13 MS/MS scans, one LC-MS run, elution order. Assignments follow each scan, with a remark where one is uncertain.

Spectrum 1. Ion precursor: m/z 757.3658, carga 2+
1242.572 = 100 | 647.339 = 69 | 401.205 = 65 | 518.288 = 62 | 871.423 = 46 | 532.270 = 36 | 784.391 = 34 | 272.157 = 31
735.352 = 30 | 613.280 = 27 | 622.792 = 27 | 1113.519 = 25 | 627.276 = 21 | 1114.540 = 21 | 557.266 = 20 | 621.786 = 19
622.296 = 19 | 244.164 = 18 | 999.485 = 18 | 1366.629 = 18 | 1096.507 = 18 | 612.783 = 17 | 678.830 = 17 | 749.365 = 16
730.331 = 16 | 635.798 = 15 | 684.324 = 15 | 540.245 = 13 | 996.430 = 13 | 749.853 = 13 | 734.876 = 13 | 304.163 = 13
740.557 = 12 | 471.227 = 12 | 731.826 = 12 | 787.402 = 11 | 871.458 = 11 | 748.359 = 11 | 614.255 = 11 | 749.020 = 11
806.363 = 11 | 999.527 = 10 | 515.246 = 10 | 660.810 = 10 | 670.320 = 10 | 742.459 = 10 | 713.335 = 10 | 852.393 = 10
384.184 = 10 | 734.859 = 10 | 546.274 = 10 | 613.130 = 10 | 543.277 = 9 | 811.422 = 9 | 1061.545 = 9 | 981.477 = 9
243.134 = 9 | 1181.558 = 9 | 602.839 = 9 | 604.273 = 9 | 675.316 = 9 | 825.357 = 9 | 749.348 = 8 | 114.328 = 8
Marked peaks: 304.163 (y2 +ER), 518.288 (y4 +TL), 647.339 (y5 +E), 784.391 (y6 +H), 871.423 (y7 +S), 999.485 (y8 +Q), 1113.519 (y9 +N), 557.266 (y9(2+)), 1242.572 (y10 +E), 621.786 (y10(2+)), 272.157 (b2 +[Carbamidomethyl]-TL), 401.205 (b3 +E), 515.246 (b4 +N), 730.331 (b6 +QS), 996.430 (b8 +HE), 670.320 (b11(2+) +TLE), 384.184 (y6-NH3(2+)), 981.477 (y8-H2O), 1096.507 (y9-NH3), 612.783 (y10-H2O(2+)), 613.280 (y10-NH3(2+)), 540.245 (b9-H2O(2+)), 244.164 (a2), 748.359 (precursor-H2O(2+)), 243.134 (internal LE)
Assignment: [Carbamidomethyl]-TLENQSHETLER, 70%

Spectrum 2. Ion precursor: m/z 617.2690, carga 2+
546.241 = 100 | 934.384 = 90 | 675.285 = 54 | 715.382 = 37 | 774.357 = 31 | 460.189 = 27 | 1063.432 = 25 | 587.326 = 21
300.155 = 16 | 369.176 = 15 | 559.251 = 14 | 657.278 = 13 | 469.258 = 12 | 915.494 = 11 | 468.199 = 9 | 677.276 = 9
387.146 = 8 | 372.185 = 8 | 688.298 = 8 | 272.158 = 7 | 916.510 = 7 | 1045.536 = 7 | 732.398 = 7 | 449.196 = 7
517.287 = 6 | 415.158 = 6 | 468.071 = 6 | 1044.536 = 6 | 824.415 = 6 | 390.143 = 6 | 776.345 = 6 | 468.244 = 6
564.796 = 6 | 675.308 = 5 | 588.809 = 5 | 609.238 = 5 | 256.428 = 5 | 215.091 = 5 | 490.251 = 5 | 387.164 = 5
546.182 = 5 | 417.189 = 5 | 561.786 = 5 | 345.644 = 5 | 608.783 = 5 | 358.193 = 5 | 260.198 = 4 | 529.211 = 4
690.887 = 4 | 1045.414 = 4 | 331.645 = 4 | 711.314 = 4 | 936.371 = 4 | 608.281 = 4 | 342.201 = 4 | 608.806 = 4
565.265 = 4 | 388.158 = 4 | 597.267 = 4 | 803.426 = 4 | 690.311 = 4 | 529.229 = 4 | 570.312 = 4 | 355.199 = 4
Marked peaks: 449.196 (y3 +NC[Carbamidomethyl]R), 546.241 (y4 +P), 675.285 (y5 +E), 774.357 (y6 +V), 934.384 (y7 +C[Carbamidomethyl]), 1063.432 (y8 +E), 300.155 (b2 +[Carbamidomethyl]-LE), 460.189 (b3 +C[Carbamidomethyl]), 559.251 (b4 +V), 688.298 (b5 +E), 529.211 (y4-NH3), 657.278 (y5-H2O), 1045.414 (y8-H2O), 272.158 (a2)
Assignment: [Carbamidomethyl]-LEC[Carbamidomethyl]VEPNC[Carbamidomethyl]R, 90%

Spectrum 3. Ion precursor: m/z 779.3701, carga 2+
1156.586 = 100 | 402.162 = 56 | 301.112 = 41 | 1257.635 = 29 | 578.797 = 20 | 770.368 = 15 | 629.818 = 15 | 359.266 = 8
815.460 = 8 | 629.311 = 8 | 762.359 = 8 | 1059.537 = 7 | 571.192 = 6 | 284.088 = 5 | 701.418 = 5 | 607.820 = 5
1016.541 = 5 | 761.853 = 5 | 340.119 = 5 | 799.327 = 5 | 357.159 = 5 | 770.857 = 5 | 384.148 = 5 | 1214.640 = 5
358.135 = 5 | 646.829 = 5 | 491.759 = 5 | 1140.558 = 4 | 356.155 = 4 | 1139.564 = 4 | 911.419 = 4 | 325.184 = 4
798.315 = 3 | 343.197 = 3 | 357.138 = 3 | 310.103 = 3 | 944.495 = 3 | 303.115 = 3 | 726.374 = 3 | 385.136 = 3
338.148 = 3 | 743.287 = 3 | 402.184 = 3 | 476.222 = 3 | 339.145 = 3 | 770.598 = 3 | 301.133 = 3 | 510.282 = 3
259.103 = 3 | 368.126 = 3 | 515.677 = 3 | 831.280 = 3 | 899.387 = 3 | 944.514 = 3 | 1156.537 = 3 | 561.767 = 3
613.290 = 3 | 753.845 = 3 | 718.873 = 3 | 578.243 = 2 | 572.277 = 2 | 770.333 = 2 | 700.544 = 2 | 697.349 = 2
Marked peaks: 359.266 (y3 +IVK), 701.418 (y6 +DQV), 815.460 (y7 +N), 944.514 (y8 +E), 1059.537 (y9 +D), 1156.586 (y10 +P), 578.797 (y10(2+)), 1257.635 (y11 +T), 629.311 (y11(2+)), 301.112 (b2 +[Carbamidomethyl]-DQ), 402.162 (b3 +T), 743.287 (b6 +PDE), 1139.564 (y10-NH3), 284.088 (b2-NH3), 384.148 (b3-H2O), 385.136 (b3-NH3), 770.368 (precursor-H2O(2+)), 770.857 (precursor-NH3(2+)), 358.135 (internal NDQ), 1140.558 (y10-NH3 iso1)
Assignment: [Carbamidomethyl]-DQTPDENDQVIVK, 70%

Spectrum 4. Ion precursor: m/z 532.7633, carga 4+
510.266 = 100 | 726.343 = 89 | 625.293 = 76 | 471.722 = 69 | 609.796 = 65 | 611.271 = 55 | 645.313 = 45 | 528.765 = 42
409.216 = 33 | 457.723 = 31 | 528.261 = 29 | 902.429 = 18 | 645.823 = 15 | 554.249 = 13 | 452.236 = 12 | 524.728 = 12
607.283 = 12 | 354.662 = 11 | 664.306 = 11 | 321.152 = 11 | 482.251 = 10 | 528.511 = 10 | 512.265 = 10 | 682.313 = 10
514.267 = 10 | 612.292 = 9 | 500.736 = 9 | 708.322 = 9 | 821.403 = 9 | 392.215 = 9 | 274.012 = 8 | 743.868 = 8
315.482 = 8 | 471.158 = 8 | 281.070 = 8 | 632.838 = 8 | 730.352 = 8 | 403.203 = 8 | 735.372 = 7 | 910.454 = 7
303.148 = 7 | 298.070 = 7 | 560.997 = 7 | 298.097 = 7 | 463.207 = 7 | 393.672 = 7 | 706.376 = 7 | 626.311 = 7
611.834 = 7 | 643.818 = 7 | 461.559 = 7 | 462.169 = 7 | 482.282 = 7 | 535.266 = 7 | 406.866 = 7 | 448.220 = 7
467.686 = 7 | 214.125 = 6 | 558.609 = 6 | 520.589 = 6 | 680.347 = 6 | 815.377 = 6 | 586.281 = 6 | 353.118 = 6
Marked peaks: 409.216 (y3 +AYR), 510.266 (y4 +T), 625.293 (y5 +D), 726.343 (y6 +T), 910.454 (y8 +AI), 611.271 (b4), 708.322 (b5 +P), 354.662 (b5(2+)), 471.722 (b7(2+) +PH), 528.261 (b8(2+) +I), 609.796 (b9(2+) +Y), 406.866 (b9(3+)), 645.313 (b10(2+) +A), 321.152 (y2-NH3), 607.283 (y5-H2O), 821.403 (y7-H2O), 463.207 (b3-NH3), 743.868 (b12-NH3(2+)), 452.236 (a3), 528.511 (precursor-NH3(4+))
Assignment: [Carbamidomethyl]-RHEMPPHIYAITDTAYR, 30%; or RH[Carbamidomethyl]EMPPHIYAITDTAYR, 25%; or RHE[Carbamidomethyl]MPPHIYAITDTAYR, 10%; or RHEMPPH[Carbamidomethyl]IYAITDTAYR, 5%

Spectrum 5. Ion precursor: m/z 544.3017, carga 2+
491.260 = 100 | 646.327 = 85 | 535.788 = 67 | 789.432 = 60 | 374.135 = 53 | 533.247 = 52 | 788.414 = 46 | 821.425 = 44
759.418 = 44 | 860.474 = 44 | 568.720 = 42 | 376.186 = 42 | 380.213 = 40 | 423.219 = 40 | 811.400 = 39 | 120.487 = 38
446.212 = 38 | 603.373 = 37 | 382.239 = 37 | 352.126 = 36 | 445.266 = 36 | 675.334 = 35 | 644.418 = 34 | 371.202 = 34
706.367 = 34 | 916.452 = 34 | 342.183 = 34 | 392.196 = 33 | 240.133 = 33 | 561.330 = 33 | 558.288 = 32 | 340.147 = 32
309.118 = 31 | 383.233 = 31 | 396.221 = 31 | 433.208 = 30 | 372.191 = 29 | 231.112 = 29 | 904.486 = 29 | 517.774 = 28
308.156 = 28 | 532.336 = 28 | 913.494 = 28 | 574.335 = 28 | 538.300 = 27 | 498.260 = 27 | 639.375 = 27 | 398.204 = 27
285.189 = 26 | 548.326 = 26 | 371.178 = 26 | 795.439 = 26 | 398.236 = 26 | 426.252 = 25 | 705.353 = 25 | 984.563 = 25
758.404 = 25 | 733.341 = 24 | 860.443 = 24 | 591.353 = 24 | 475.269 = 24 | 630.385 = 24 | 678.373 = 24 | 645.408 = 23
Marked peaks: -
Assignment: unassigned

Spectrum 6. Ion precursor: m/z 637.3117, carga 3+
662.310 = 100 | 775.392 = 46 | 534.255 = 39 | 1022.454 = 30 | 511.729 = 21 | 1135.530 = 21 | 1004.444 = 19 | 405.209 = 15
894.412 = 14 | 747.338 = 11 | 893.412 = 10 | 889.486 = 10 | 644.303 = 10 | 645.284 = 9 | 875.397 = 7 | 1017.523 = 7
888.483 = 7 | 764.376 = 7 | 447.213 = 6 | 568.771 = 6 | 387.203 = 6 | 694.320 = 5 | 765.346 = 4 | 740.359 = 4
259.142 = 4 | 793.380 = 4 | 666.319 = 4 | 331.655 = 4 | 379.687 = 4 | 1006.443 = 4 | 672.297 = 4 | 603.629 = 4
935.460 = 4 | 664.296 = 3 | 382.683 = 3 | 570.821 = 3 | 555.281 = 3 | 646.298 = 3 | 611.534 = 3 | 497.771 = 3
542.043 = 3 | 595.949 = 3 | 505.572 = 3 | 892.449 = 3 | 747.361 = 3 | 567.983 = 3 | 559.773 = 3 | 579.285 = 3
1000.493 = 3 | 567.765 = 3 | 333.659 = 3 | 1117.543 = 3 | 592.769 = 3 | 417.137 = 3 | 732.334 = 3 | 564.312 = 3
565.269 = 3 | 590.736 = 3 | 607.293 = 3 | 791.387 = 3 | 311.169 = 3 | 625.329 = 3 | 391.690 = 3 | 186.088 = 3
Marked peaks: 405.209 (y3 +ETR), 534.255 (y4 +E), 662.310 (y5 +Q), 331.655 (y5(2+)), 775.392 (y6 +L), 888.483 (y7 +L), 1017.523 (y8 +E), 666.319 (y11(2+) +DAQ), 791.387 (y13(2+) +LH), 579.285 (b5), 694.320 (b6 +D), 765.346 (b7 +A), 893.412 (b8 +Q), 447.213 (b8(2+)), 1022.454 (b9 +E), 511.729 (b9(2+)), 1135.530 (b10 +L), 259.142 (y2-NH3), 387.203 (y3-H2O), 644.303 (y5-H2O), 645.284 (y5-NH3), 379.687 (y6-NH3(2+)), 1000.493 (y8-NH3), 747.338 (b7-H2O), 875.397 (b8-H2O), 1004.444 (b9-H2O), 1117.543 (b10-H2O)
Assignment: EAQLHDAQELLQEETR, 99%

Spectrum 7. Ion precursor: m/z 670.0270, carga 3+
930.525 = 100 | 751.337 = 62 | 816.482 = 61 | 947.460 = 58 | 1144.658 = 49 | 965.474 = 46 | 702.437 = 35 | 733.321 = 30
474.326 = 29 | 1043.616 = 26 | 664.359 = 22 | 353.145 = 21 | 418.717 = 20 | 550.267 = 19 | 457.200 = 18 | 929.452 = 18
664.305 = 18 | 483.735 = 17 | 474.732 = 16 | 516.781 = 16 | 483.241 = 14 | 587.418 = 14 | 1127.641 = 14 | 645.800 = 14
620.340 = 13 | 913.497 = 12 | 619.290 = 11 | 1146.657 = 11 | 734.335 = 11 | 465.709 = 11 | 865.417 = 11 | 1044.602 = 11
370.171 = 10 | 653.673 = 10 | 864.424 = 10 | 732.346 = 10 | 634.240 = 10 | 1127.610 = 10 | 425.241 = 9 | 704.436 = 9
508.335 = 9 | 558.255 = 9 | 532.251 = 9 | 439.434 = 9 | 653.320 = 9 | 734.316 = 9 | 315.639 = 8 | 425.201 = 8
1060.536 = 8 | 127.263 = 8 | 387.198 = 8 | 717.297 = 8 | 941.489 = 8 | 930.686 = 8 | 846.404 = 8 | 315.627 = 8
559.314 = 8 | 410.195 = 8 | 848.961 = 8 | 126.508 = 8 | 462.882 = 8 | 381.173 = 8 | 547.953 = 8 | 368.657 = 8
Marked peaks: 474.326 (y4), 587.418 (y5 +I), 702.437 (y6 +D), 816.482 (y7 +N), 930.525 (y8 +N), 1043.616 (y9 +I), 1144.658 (y10 +T), 387.198 (b3 +[Carbamidomethyl]-NSK), 550.267 (b4 +Y), 664.305 (b5 +N), 751.337 (b6 +S), 864.424 (b7 +L), 965.474 (b8 +T), 483.241 (b8(2+)), 913.497 (y8-NH3), 1127.641 (y10-NH3), 370.171 (b3-NH3), 532.251 (b4-H2O), 733.321 (b6-H2O), 734.316 (b6-NH3), 846.404 (b7-H2O), 947.460 (b8-H2O), 474.732 (b8-NH3(2+)), 1060.536 (b9-H2O), 664.359 (precursor-NH3(3+))
Assignment: [Carbamidomethyl]-NSKYNSLTINNDITLLK, 70%; or NSK[Carbamidomethyl]YNSLTINNDITLLK, 5%

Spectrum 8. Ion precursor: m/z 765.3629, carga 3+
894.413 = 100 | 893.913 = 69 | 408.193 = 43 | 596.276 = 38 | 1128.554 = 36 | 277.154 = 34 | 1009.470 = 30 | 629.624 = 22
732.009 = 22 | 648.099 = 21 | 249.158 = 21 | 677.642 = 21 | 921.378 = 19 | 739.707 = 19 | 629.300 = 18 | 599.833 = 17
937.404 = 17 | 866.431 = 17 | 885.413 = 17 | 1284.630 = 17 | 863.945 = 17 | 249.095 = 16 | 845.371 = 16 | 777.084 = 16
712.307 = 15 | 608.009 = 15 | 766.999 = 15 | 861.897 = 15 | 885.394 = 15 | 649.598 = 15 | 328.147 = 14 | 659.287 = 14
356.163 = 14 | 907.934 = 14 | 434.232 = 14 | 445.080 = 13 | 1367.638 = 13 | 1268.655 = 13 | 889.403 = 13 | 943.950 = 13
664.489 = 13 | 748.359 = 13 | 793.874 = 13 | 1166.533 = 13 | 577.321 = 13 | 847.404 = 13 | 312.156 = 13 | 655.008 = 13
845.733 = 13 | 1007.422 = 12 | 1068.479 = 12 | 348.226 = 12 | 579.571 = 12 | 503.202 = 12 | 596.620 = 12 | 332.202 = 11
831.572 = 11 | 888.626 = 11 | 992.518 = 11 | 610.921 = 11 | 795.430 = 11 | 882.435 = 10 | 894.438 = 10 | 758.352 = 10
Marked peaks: 866.431 (y7), 1128.554 (y9 +FD), 1284.630 (y11 +GV), 845.371 (y15(2+)), 893.913 (y16(2+) +P), 629.300 (y17(3+) +V), 277.154 (b2 +YI), 408.193 (b3 +M), 748.359 (b7), 885.394 (y16-NH3(2+)), 249.158 (a2), 328.147 (internal PTE), 894.413 (y16(2+) iso1)
Assignment: YIMVPSGNM[Oxidation]GVFDPTEIHNR selected as M+1, 25%; or YIMVPSGN[Deamidated]M[Oxidation]GVFDPTEIHNR, 10%

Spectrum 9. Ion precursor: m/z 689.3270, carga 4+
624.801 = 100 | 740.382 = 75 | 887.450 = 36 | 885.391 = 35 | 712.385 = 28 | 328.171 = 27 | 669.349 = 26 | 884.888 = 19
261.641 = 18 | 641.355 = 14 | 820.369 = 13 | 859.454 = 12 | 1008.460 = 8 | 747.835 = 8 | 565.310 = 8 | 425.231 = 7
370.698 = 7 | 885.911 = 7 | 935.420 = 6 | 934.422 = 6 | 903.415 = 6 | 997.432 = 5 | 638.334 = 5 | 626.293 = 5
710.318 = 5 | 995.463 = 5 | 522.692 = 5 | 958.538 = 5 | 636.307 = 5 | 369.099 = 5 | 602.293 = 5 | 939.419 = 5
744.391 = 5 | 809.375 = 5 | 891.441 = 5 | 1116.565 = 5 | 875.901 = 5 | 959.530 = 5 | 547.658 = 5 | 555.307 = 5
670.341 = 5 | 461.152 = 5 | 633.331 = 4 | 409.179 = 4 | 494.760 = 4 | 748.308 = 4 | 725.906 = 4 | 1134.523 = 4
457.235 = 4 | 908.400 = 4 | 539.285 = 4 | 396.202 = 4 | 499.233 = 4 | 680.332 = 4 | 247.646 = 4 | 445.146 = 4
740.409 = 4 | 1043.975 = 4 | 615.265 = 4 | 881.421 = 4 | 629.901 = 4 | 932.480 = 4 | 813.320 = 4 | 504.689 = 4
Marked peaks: 565.310 (y5), 680.332 (y6 +D), 809.375 (y7 +E), 624.801 (y11(2+)), 820.369 (y14(2+) +FED), 884.888 (y15(2+) +E), 934.422 (y16(2+) +V), 328.171 (b3 +[Carbamidomethyl]-RGG), 425.231 (b4 +P), 261.641 (b5(2+) +P), 669.349 (b6 +F), 740.382 (b7 +A), 370.698 (b7(2+)), 887.450 (b8 +F), 1134.523 (y10-NH3), 712.385 (a7), 859.454 (a8), 885.391 (y15(2+) iso1)
Assignment: [Carbamidomethyl]-RGGPPFAFVEFEDPRDAEDAVYGR, 75%

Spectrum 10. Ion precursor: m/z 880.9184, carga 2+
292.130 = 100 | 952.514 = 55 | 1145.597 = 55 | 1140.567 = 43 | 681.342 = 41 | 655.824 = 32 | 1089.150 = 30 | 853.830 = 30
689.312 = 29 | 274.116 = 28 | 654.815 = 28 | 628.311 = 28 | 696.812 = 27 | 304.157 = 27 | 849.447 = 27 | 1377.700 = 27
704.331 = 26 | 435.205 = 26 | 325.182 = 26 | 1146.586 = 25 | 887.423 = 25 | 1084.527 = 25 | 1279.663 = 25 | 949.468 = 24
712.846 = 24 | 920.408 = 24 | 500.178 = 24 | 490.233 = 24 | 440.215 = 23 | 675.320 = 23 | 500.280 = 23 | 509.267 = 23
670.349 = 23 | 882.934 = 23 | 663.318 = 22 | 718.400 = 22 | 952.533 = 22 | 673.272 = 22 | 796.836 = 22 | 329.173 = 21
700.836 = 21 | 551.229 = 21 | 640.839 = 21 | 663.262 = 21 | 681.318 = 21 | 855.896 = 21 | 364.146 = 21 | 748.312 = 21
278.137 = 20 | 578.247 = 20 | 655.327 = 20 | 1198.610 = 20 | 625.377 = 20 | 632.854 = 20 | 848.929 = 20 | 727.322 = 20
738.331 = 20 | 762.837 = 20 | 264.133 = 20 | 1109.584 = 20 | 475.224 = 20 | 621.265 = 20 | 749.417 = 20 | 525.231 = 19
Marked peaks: 304.157 (y2 +ER), 435.205 (y3 +M), 849.447 (y7), 1140.567 (y10 +SGF), 292.130 (b2 +[Carbamidomethyl]-SF), 621.265 (b7), 274.116 (b2-H2O), 264.133 (a2)
Assignment: [Carbamidomethyl]-SFGGGTGSGFTSLLMER, 35%

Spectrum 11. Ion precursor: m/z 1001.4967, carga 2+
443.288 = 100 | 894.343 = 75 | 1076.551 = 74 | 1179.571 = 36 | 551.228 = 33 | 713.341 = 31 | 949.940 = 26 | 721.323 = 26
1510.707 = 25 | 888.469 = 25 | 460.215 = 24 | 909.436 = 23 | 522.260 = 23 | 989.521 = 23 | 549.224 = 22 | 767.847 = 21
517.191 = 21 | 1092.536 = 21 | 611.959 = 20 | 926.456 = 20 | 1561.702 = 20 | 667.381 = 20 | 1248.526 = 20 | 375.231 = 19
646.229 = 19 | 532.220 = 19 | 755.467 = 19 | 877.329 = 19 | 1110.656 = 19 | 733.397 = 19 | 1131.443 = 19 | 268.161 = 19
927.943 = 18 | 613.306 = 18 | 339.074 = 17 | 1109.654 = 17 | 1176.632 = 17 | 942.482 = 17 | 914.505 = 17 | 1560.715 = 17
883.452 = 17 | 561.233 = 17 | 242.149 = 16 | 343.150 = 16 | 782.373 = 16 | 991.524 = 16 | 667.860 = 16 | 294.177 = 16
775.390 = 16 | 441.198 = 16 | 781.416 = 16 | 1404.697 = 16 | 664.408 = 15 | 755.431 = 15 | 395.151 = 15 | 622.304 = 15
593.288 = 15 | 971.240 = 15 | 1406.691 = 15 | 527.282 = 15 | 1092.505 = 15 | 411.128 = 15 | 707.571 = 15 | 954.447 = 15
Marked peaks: 775.390 (y6), 888.469 (y7 +L), 989.521 (y8 +T), 1076.551 (y9 +S), 1404.697 (y12 +DNV), 242.149 (b2 +LQ), 713.341 (b6), 926.456 (b8 +NV), 909.436 (b8-NH3)
Assignment: LQNELDNVSTLLEEAE[Carbamidomethyl]K, 15%; or LQNELDNVSTLLEE[Carbamidomethyl]AEK, 15%; or LQNELDNVSTLLE[Carbamidomethyl]EAEK, 10%

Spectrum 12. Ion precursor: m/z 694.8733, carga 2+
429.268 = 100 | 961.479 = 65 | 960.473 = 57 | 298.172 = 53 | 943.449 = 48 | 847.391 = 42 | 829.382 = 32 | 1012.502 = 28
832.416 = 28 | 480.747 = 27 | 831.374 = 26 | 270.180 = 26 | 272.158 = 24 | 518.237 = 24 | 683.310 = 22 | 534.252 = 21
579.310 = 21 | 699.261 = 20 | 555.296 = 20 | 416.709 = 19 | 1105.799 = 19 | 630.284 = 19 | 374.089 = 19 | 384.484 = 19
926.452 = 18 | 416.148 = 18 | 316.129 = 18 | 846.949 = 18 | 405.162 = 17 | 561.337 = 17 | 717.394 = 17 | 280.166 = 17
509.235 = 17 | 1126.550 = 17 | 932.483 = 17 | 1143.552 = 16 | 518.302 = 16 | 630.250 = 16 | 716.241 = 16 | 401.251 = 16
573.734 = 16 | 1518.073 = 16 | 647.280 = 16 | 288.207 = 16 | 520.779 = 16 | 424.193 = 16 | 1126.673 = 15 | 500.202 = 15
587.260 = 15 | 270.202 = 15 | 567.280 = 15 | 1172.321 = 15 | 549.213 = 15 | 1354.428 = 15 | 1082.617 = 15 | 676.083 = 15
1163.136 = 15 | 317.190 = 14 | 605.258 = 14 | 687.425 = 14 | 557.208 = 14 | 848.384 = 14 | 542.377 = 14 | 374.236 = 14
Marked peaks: 429.268 (y4), 518.237 (b5), 647.280 (b6 +E), 847.391 (b8 +SL), 960.473 (b9 +L), 630.250 (b6-NH3), 829.382 (b8-H2O), 943.449 (b9-NH3), 1126.550 (b11-H2O), 932.483 (a9), 961.479 (b9 iso1)
Assignment: FGAQNESLLPSIL, 80%

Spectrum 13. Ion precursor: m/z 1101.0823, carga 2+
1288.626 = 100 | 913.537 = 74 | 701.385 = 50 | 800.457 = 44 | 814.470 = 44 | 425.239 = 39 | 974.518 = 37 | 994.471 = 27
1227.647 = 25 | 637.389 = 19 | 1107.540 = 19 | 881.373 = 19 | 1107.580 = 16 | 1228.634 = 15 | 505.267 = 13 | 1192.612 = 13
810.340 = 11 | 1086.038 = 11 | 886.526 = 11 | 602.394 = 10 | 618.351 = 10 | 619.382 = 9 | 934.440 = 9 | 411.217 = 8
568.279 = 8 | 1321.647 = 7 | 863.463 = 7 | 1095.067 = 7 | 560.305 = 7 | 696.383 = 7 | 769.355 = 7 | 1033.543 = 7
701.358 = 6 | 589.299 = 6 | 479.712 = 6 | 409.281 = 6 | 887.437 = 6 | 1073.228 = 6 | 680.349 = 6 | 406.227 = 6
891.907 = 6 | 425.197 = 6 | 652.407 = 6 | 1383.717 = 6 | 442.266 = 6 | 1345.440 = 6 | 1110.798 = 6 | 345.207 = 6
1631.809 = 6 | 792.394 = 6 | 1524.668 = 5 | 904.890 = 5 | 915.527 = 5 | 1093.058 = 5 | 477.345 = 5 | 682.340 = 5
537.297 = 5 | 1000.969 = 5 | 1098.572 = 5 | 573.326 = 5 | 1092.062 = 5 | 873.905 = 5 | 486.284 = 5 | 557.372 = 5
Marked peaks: 974.518 (y9), 1288.626 (y12 +PGC[Carbamidomethyl]), 409.281 (b4), 637.389 (b6 +DI), 800.457 (b7 +Y), 913.537 (b8 +I), 1227.647 (b11 +PGC[Carbamidomethyl]), 619.382 (b6-H2O), 425.239 (internal PVDI), 505.267 (internal DIYI), 701.385 (internal PVDIYI)
Assignment: IVPVDIYIPGC[Carbamidomethyl]PPTAEALLY, 90%

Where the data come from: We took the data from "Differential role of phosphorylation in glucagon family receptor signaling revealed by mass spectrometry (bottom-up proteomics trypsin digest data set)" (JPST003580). Organism(s): Homo sapiens. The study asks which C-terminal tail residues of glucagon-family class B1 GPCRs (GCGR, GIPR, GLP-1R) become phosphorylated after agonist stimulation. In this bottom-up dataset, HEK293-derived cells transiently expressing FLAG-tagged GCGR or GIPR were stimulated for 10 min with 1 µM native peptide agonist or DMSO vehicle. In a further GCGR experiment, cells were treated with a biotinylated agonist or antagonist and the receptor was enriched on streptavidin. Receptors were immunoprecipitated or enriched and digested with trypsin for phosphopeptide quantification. Experimental condition: strain: FreeStyle 293-F; material: cells; treatment: glucagon (1-29); dose: 1 µM; time: 10 min. The protein sample was treated with trypsin for digestion.